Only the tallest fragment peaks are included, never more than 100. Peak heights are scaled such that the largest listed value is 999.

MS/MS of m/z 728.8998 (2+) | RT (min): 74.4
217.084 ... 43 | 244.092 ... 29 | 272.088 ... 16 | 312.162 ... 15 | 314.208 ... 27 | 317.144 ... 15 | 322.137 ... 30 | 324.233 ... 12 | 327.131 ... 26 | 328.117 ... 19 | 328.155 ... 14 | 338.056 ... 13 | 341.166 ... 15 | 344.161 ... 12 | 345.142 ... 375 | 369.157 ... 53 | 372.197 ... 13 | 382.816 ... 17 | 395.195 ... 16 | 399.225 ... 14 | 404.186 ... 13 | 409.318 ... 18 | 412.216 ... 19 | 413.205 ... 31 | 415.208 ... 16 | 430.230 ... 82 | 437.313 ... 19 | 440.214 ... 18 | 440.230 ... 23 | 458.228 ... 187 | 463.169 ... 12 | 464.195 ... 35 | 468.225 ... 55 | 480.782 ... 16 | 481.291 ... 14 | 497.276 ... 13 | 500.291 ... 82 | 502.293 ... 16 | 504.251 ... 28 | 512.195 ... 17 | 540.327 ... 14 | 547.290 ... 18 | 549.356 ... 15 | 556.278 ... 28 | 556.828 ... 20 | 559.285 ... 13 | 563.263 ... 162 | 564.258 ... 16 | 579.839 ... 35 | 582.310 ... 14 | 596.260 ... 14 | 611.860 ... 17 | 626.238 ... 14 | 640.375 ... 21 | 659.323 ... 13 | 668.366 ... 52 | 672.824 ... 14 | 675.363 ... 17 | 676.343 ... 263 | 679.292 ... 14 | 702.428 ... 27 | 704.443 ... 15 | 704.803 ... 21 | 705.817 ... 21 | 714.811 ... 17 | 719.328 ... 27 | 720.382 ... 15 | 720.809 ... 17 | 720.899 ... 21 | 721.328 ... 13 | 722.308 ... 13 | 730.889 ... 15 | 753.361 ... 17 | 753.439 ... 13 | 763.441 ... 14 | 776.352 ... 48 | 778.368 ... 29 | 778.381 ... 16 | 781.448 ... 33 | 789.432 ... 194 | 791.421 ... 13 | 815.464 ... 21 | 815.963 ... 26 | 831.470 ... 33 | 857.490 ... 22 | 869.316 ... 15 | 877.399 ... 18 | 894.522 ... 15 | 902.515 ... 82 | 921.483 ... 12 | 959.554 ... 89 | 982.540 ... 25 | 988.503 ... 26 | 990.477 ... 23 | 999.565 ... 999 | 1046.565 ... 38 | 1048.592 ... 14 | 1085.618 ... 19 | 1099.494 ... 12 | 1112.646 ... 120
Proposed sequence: TDQLPLIIVC[Propionamide]DR [secure]
Monoisotopic mass: 1455.7756 Da | Intensity explained: 66% | Bonds covered: 8 of 11 | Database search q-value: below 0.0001 | Peptide ends: one end was not made by the enzyme | Residues whose order the peaks leave open: T1-D2, C10-R12
Explained peaks:
464.195 y(3)
563.263 y(4)
676.343 y(5)
789.432 y(6)
902.515 y(7)
999.565 y(8)
500.291 y(8)²⁺
1112.646 y(9)
556.828 y(9)²⁺
217.084 b(2)
345.142 b(3)
458.228 b(4)
668.366 b(6)
781.448 b(7)
894.522 b(8)
659.323 y(5)-NH3
982.540 y(8)-NH3
611.860 y(10)-H2O²⁺
327.131 b(3)-H2O
328.117 b(3)-NH3
440.214 b(4)-H2O
763.441 b(7)-H2O
317.144 a(3)
430.230 a(4)
720.382 p-NH3²⁺
244.092 int DQ
437.313 int LPLI

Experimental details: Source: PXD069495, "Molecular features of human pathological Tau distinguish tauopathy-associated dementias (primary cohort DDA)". Source species: Homo sapiens. Sample conditions: material: cerebral cortex; clinical group: chronic traumatic encephalopathy; extract: sarkosyl-insoluble fraction. Protease used: trypsin. Instrument of acquisition: timsTOF Pro.